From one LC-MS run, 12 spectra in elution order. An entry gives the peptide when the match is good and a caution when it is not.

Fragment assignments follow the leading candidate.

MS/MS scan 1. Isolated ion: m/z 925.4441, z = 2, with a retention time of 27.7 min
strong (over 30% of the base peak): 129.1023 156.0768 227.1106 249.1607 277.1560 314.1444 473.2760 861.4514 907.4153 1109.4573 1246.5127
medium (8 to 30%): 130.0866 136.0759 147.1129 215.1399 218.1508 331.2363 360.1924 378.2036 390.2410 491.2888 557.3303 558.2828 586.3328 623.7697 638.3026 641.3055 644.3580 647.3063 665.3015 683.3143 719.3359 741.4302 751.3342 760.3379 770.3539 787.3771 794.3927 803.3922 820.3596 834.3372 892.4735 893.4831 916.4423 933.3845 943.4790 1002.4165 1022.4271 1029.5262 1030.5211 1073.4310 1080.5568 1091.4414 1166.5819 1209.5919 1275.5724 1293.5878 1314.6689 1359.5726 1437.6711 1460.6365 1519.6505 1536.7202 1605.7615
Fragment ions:
| m/z | ion |
|---|---|
| 147.1129 | y1 +K |
| 218.1508 | y2 +A |
| 331.2363 | y3 +I |
| 557.3303 | y5 +PE |
| 644.3580 | y6 +S |
| 892.4735 | y8 +TF |
| 1029.5262 | y9 +H |
| 1166.5819 | y10 +H |
| 683.3143 | b5 |
| 820.3596 | b6 +H |
| 129.1023 | y1-18 |
| 130.0866 | y1-17 |
| 794.3927 | y13-17^2 |
| 665.3015 | b5-18 |
| 751.3342 | b12-17^2 |
| 916.4423 | p-17^2 |
| 136.0759 | imm Y |
| 893.4831 | y8 13C |
| 1030.5211 | y9 13C |
Match: EDYKFHHTFSPEIAK with an M+1 precursor, high, 90%

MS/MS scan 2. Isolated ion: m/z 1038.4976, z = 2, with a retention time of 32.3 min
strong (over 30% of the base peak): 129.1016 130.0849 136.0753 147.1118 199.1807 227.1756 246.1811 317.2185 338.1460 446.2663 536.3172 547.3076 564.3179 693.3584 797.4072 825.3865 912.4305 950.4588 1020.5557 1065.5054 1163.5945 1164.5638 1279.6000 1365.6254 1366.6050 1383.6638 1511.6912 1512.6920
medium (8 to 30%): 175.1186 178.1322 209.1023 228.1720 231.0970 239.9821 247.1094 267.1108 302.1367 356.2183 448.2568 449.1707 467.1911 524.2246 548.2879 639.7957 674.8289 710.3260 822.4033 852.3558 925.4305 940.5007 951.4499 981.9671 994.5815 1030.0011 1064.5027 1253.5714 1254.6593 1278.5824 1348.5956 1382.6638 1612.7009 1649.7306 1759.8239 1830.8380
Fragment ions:
| m/z | ion |
|---|---|
| 147.1118 | y1 +K |
| 246.1811 | y2 +V |
| 317.2185 | y3 +A |
| 446.2663 | y4 +E |
| 547.3076 | y5 +T |
| 797.4072 | y7 +SY |
| 912.4305 | y8 +D |
| 1382.6638 | y12 |
| 1511.6912 | y13 +E |
| 227.1756 | b2 +LL |
| 356.2183 | b3 +E |
| 564.3179 | b5 +AH |
| 693.3584 | b6 +E |
| 822.4033 | b7 +E |
| 950.4588 | b8 +Q |
| 1064.5027 | b9 +N |
| 1278.5824 | b11 +VD |
| 639.7957 | b11^2 |
| 1365.6254 | b12 +S |
| 129.1016 | y1-18 |
| 130.0849 | y1-17 |
| 228.1720 | y2-18 |
| 1830.8380 | y16-18 |
| 1348.5956 | b12-17 |
| 1612.7009 | b14-17 |
| 199.1807 | a2 |
| 536.3172 | a5 |
| 209.1023 | internal AH |
| 231.0970 | internal TE |
| 267.1108 | internal HE |
| 302.1367 | internal VDS |
| 338.1460 | internal EAH |
| 467.1911 | internal EAHE |
| 136.0753 | imm Y |
| 1065.5054 | b9 13C |
| 1383.6638 | y12 13C |
| 1512.6920 | y13 13C |
Match: LLEAHEEQNVDSYTEAVK with an M+1 precursor, moderate, 70% / LLEAHEEQN(+0.98)VDSYTEAVK, very low, 15%
A deamidated peptide is hard to tell from a heavier isotope of the unmodified one.

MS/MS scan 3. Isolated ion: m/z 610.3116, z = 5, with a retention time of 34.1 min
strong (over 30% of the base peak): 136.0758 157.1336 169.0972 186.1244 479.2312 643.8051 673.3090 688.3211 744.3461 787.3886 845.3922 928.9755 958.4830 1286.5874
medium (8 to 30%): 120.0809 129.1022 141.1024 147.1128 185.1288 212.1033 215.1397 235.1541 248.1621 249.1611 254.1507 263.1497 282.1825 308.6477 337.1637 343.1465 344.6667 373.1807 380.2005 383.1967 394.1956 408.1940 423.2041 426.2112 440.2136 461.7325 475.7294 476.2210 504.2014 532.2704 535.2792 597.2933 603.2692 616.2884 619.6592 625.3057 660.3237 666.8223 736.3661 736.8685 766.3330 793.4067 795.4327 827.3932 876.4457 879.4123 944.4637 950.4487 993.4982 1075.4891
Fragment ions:
| m/z | ion |
|---|---|
| 147.1128 | y1 +K |
| 248.1621 | y2 +T |
| 408.1940 | y3 +C(+57.02) |
| 479.2312 | y4 +A |
| 616.2884 | y5 +H |
| 308.6477 | y5^2 |
| 673.3090 | y6 +G |
| 337.1637 | y6^2 |
| 744.3461 | y7 +A |
| 845.3922 | y8 +T |
| 423.2041 | y8^2 |
| 944.4637 | y9 +V |
| 1075.4891 | y10 +M |
| 1286.5874 | y12 +PN |
| 643.8051 | y12^2 |
| 736.3661 | y13^2 +K(+57.02) |
| 185.1288 | b2 +AL |
| 688.3211 | b6 |
| 344.6667 | b6^2 |
| 787.3886 | b7 +V |
| 394.1956 | b7^2 |
| 950.4487 | b8 +Y |
| 475.7294 | b8^2 |
| 532.2704 | b9^2 +L |
| 625.3057 | b11^2 +EG |
| 129.1022 | y1-18 |
| 827.3932 | y8-18 |
| 666.8223 | b12-18^2 |
| 157.1336 | a2 |
| 660.3237 | a6 |
| 212.1033 | internal PN |
| 215.1397 | internal TL |
| 343.1465 | internal PNM |
| 136.0758 | imm Y |
| 736.8685 | y13^2 13C |
Match: ALNDHHVYLEGTLLK(+57.02)PNMVTAGHAC(+57.02)TK, high, 90%

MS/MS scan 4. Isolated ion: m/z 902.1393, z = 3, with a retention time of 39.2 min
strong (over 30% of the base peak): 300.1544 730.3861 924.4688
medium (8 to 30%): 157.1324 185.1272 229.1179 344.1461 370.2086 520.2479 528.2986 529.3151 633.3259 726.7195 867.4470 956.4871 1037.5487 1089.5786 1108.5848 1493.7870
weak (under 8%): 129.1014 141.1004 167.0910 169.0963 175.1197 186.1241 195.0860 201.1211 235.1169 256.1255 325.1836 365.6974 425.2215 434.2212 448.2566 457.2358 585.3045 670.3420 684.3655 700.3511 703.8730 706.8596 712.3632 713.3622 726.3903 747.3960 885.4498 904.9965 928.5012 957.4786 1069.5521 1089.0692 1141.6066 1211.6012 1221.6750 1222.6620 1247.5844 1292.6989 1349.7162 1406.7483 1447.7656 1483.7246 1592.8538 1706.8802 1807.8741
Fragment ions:
| m/z | ion |
|---|---|
| 175.1197 | y1 +R |
| 520.2479 | y6 |
| 633.3259 | y7 +L |
| 730.3861 | y8 +P |
| 365.6974 | y8^2 |
| 867.4470 | y9 +H |
| 434.2212 | y9^2 |
| 924.4688 | y10 +G |
| 1037.5487 | y11 +L |
| 1108.5848 | y12 +A |
| 1221.6750 | y13 +I |
| 1292.6989 | y14 +A |
| 1349.7162 | y15 +G |
| 1406.7483 | y16 +G |
| 703.8730 | y16^2 |
| 1493.7870 | y17 +S |
| 747.3960 | y17^2 |
| 1592.8538 | y18 +V |
| 1706.8802 | y19 +N |
| 1089.0692 | y23^2 |
| 185.1272 | b2 +AL |
| 300.1544 | b3 +D |
| 712.3632 | b7 |
| 706.8596 | b14^2 |
| 1483.7246 | b15 +A |
| 713.3622 | y8-17 |
| 425.2215 | y9-18^2 |
| 1141.6066 | b24-17^2 |
| 157.1324 | a2 |
| 167.0910 | internal GH-28 |
| 195.0860 | internal GH |
| 229.1179 | internal LD |
| 235.1169 | internal HP |
| 344.1461 | internal DLD |
| 370.2086 | internal PSK(+57.02) |
| 684.3655 | internal PSK(+57.02)TNV |
| 1089.5786 | y23^2 13C |
Match: ALDLDPSK(+57.02)TNVSGGAIALGHPLGGSGSR, moderate, 70%

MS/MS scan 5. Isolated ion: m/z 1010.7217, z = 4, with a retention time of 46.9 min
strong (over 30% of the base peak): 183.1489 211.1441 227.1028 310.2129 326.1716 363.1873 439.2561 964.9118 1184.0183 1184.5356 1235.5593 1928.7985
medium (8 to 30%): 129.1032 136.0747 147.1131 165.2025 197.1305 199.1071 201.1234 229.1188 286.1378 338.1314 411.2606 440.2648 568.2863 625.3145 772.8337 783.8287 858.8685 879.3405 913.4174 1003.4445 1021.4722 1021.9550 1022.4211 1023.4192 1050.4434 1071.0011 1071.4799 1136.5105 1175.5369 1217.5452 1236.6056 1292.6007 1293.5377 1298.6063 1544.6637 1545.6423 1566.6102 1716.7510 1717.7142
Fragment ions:
| m/z | ion |
|---|---|
| 147.1131 | y1 +K |
| 363.1873 | y3 +SE |
| 625.3145 | y5 +YV |
| 913.4174 | y7 +C(+57.02)Q |
| 1292.6007 | y10 +LEH |
| 1544.6637 | y12 +HD |
| 772.8337 | y12^2 |
| 1716.7510 | y14 +GD |
| 858.8685 | y14^2 |
| 1928.7985 | y16 +PD |
| 964.9118 | y16^2 |
| 1071.0011 | y18^2 +VL |
| 1184.0183 | y20^2 +PE |
| 1023.4192 | b9 |
| 1136.5105 | b10 +L |
| 1235.5593 | b11 +V |
| 1298.6063 | b34^3 |
| 129.1032 | y1-18 |
| 1175.5369 | y20-17^2 |
| 1217.5452 | b11-18 |
| 183.1489 | internal PI-28 |
| 197.1305 | internal VP |
| 199.1071 | internal EP-28 |
| 201.1234 | internal SI |
| 211.1441 | internal PI |
| 227.1028 | internal EP |
| 229.1188 | internal VE |
| 286.1378 | internal N(+0.98)GL |
| 310.2129 | internal LVP |
| 326.1716 | internal VEP |
| 439.2561 | internal PIVE |
| 136.0747 | imm Y |
Match: YASIC(+57.02)QQN(+0.98)GLVPIVEPEVLPDGDHDLEHC(+57.02)QYVSEK, moderate, 75% / YASIC(+57.02)Q(+0.98)QNGLVPIVEPEVLPDGDHDLEHC(+57.02)QYVSEK, very low, 5% / YASIC(+57.02)QQ(+0.98)NGLVPIVEPEVLPDGDHDLEHC(+57.02)QYVSEK, very low, 5%
Too few site-determining ions to place the modification firmly.

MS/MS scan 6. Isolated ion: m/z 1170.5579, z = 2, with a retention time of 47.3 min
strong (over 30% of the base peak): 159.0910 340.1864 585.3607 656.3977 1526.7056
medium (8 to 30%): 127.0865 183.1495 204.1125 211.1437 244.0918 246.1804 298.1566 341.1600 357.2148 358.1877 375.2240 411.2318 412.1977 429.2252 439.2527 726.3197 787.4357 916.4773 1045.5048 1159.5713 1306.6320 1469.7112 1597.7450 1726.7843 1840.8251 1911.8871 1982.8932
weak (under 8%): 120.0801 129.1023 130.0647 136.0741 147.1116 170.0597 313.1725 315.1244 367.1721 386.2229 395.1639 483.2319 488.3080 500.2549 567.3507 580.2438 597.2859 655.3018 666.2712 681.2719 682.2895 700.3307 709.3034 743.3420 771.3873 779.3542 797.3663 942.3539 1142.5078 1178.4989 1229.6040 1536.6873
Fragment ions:
| m/z | ion |
|---|---|
| 147.1116 | y1 +K |
| 246.1804 | y2 +V |
| 375.2240 | y3 +E |
| 488.3080 | y4 +I |
| 585.3607 | y5 +P |
| 656.3977 | y6 +A |
| 787.4357 | y7 +M |
| 916.4773 | y8 +E |
| 1045.5048 | y9 +E |
| 1159.5713 | y10 +N |
| 1306.6320 | y11 +F |
| 1469.7112 | y12 +Y |
| 1526.7056 | y13 +G |
| 1597.7450 | y14 +A |
| 1726.7843 | y15 +E |
| 1840.8251 | y16 +N |
| 1911.8871 | y17 +A |
| 1982.8932 | y18 +A |
| 358.1877 | b2 +WK(+43.01) |
| 429.2252 | b3 +A |
| 500.2549 | b4 +A |
| 743.3420 | b6 +NE |
| 129.1023 | y1-18 |
| 357.2148 | y3-18 |
| 567.3507 | y5-18 |
| 341.1600 | b2-17 |
| 412.1977 | b3-17 |
| 483.2319 | b4-17 |
| 597.2859 | b5-17 |
| 726.3197 | b6-17 |
| 797.3663 | b7-17 |
| 183.1495 | internal PI-28 |
| 211.1437 | internal PI |
| 244.0918 | internal NE |
| 340.1864 | internal PIE |
| 439.2527 | internal PIEV |
| 120.0801 | imm F |
| 136.0741 | imm Y |
| 159.0910 | imm W |
Match: WK(+43.01)AANEAGYFNEEMAPIEVK, high, 90%

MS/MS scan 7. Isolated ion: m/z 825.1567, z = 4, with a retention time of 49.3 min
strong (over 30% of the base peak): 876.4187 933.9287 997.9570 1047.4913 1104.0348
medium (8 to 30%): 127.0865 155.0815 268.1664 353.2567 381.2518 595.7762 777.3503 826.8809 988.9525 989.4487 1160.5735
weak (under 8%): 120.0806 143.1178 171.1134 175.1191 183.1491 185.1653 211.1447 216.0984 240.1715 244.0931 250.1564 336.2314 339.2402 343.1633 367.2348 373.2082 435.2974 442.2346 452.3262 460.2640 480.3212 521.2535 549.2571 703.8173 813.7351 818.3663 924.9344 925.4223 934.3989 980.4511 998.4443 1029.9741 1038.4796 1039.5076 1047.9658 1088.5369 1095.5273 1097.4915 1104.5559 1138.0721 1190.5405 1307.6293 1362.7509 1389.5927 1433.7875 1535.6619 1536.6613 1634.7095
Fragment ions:
| m/z | ion |
|---|---|
| 175.1191 | y1 +R |
| 1097.4915 | y10 |
| 549.2571 | y10^2 |
| 1307.6293 | y12 +PL |
| 1088.5369 | y19^2 |
| 1138.0721 | y20^2 +V |
| 171.1134 | b2 +GL |
| 143.1178 | a2 |
| 120.0806 | imm F |
Match: GLGFDATC(+57.02)SLVVLDKEFHPLPVNHEGDSSR with an M+1 precursor, low, 60%

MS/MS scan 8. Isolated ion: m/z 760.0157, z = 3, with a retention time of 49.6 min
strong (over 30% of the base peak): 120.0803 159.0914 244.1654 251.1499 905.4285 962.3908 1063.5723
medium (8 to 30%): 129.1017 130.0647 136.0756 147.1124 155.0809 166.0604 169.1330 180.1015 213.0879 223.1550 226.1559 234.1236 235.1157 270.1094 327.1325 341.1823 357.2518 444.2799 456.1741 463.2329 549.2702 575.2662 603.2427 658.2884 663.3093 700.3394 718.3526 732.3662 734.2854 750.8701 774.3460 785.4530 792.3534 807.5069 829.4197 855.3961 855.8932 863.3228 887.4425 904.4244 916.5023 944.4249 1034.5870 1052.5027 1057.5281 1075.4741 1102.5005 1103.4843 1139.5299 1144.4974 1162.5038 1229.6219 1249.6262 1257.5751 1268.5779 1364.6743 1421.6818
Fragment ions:
| m/z | ion |
|---|---|
| 251.1499 | b2 +LH |
| 463.2329 | b4 +PD |
| 718.3526 | b7 +PGT |
| 904.4244 | b8 +W |
| 1139.5299 | y10-18 |
| 700.3394 | b7-18 |
| 1102.5005 | b10-18 |
| 223.1550 | a2 |
| 270.1094 | internal DPG |
| 120.0803 | imm F |
| 159.0914 | imm W |
| 905.4285 | b8 13C |
Match: LHPDPGTWESFLENFMDGKG with an M+1 precursor, low, 60%

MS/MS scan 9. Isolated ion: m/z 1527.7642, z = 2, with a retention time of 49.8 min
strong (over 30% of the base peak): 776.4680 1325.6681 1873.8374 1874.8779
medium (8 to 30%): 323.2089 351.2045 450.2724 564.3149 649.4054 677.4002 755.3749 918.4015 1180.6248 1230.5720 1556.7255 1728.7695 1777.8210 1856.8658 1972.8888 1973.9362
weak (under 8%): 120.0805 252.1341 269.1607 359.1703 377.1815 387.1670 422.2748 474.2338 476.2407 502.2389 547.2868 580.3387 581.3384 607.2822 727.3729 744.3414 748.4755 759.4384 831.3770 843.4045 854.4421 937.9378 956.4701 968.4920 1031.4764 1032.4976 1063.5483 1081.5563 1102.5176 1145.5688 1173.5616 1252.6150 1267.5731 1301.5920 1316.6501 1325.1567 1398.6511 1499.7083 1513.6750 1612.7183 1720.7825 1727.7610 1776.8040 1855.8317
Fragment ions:
| m/z | ion |
|---|---|
| 476.2407 | y4 |
| 607.2822 | y5 +M |
| 744.3414 | y6 +H |
| 831.3770 | y7 +S |
| 918.4015 | y8 +S |
| 1031.4764 | y9 +I |
| 1102.5176 | y10 +A |
| 1173.5616 | y11 +A |
| 1230.5720 | y12 +G |
| 1301.5920 | y13 +A |
| 1499.7083 | y15 +PT |
| 1556.7255 | y16 +G |
| 1776.8040 | y18 +GY |
| 1325.1567 | y27^2 |
| 502.2389 | b5 |
| 755.3749 | b8 +PGV |
| 854.4421 | b9 +V |
| 968.4920 | b10 +N |
| 1081.5563 | b11 +I |
| 1180.6248 | b12 +V |
| 1855.8317 | y19-18 |
| 1856.8658 | y19-17 |
| 1316.6501 | y27-17^2 |
| 387.1670 | b4-18 |
| 1063.5483 | b11-18 |
| 474.2338 | a5 |
| 727.3729 | a8 |
| 252.1341 | internal PPG |
| 351.2045 | internal PPGV |
| 450.2724 | internal PPGVV |
| 564.3149 | internal PPGVVN |
| 120.0805 | imm F |
| 1325.6681 | y27^2 13C |
| 1777.8210 | y18 13C |
Match: EAGFPPGVVNIVPGYGPTAGAAISSHMDVDK with an M+1 precursor, very high, 99%

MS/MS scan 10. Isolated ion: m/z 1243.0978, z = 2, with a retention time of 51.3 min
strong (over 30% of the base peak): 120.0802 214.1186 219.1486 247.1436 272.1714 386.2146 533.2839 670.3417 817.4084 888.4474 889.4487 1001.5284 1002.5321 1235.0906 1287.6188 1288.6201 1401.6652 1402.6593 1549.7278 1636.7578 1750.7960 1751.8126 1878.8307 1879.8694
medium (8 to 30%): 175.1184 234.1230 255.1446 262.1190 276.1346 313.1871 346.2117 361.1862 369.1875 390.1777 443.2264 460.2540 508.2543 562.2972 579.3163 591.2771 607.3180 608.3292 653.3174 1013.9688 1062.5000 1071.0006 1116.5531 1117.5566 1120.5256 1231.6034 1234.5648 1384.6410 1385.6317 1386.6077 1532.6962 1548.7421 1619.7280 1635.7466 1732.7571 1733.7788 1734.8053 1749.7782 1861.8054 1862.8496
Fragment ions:
| m/z | ion |
|---|---|
| 175.1184 | y1 +R |
| 272.1714 | y2 +P |
| 386.2146 | y3 +N |
| 533.2839 | y4 +F |
| 670.3417 | y5 +H |
| 817.4084 | y6 +F |
| 888.4474 | y7 +A |
| 1001.5284 | y8 +I |
| 1116.5531 | y9 +D |
| 1287.6188 | y11 +GN |
| 1402.6593 | y12 +N(+0.98) |
| 1549.7278 | y13 +F |
| 1636.7578 | y14 +S |
| 1750.7960 | y15 +N |
| 1878.8307 | y16 +Q |
| 247.1436 | b2 +FV |
| 346.2117 | b3 +V |
| 460.2540 | b4 +N |
| 607.3180 | b5 +F |
| 255.1446 | y2-17 |
| 369.1875 | y3-17 |
| 653.3174 | y5-17 |
| 1384.6410 | y12-18 |
| 1385.6317 | y12-17 |
| 1532.6962 | y13-17 |
| 1619.7280 | y14-17 |
| 1732.7571 | y15-18 |
| 1733.7788 | y15-17 |
| 1861.8054 | y16-17 |
| 443.2264 | b4-17 |
| 219.1486 | a2 |
| 1234.5648 | p-17^2 |
| 214.1186 | internal VN |
| 234.1230 | internal NF-28 |
| 262.1190 | internal NF |
| 276.1346 | internal FQ |
| 313.1871 | internal VVN |
| 361.1862 | internal VNF |
| 390.1777 | internal NFQ |
| 120.0802 | imm F |
| 889.4487 | y7 13C |
| 1002.5321 | y8 13C |
| 1751.8126 | y15 13C |
Match: FVVNFQNSFN(+0.98)GNDIAFHFNPR, low, 60% / FVVNFQNSFNGNDIAFHFNPR with an M+1 precursor, very low, 20% / FVVNFQNSFNGN(+0.98)DIAFHFNPR, very low, 5%
A deamidated peptide is hard to tell from a heavier isotope of the unmodified one.

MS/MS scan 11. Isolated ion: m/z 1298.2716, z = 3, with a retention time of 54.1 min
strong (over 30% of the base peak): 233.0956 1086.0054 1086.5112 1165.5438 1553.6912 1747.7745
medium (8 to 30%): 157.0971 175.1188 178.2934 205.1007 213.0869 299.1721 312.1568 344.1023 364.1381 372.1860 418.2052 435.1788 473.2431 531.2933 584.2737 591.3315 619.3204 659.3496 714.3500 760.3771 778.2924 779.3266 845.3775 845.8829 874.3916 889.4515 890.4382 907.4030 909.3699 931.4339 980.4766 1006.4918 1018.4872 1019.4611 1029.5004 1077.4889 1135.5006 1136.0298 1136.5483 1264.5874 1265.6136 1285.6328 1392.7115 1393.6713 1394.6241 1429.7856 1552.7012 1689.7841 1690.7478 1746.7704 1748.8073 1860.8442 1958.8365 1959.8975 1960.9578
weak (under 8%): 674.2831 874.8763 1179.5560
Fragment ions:
| m/z | ion |
|---|---|
| 175.1188 | y1 +R |
| 418.2052 | y4 +GGE |
| 531.2933 | y5 +I |
| 659.3496 | y6 +Q |
| 889.4515 | y8 +ET |
| 1018.4872 | y9 +E |
| 1165.5438 | y10 +F |
| 1393.6713 | y12 +Q(+0.98)V |
| 1553.6912 | y13 +C(+57.02) |
| 1690.7478 | y14 +H |
| 845.8829 | y14^2 |
| 1747.7745 | y15 +G |
| 874.3916 | y15^2 |
| 1860.8442 | y16 +L |
| 1959.8975 | y17 +V |
| 980.4766 | y17^2 |
| 1086.5112 | y19^2 +PD |
| 1136.0298 | y20^2 +V |
| 1264.5874 | y35^3 |
| 233.0956 | b2 +TM |
| 364.1381 | b3 +M |
| 435.1788 | b4 +A |
| 909.3699 | b9 |
| 372.1860 | y7-17^2 |
| 1077.4889 | y19-18^2 |
| 205.1007 | a2 |
| 213.0869 | internal PD |
| 299.1721 | internal NAL |
| 312.1568 | internal VPD |
| 619.3204 | internal PDVLGH |
Match: TMMAC(+57.02)GGSIQTSVNALVPDVLGHC(+57.02)Q(+0.98)VFEETQIGGER, moderate, 65%

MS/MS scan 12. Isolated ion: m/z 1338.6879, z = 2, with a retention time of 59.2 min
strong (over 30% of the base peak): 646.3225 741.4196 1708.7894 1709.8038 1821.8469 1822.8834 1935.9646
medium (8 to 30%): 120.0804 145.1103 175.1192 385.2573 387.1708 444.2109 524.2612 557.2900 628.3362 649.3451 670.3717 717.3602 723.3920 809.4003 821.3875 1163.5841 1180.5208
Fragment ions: no ion series assigned
Match: no peptide assigned

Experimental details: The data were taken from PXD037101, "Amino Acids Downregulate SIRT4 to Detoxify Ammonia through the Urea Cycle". The sample originates from Mus musculus. The study asks how amino acids regulate ammonia removal and shows that SIRT4 removes lysine carbamylation from ornithine transcarbamylase (OTC K307) to inactivate it. These two runs are carbamyl-lysine-enriched peptide analyses of mouse liver, used to screen for carbamylated proteins. Sample details: material: liver; extract: carbamyl-lysine peptide immunoenrichment. Protein cleavage by trypsin. The instrument was Orbitrap Fusion Lumos, and the fragmentation method was HCD.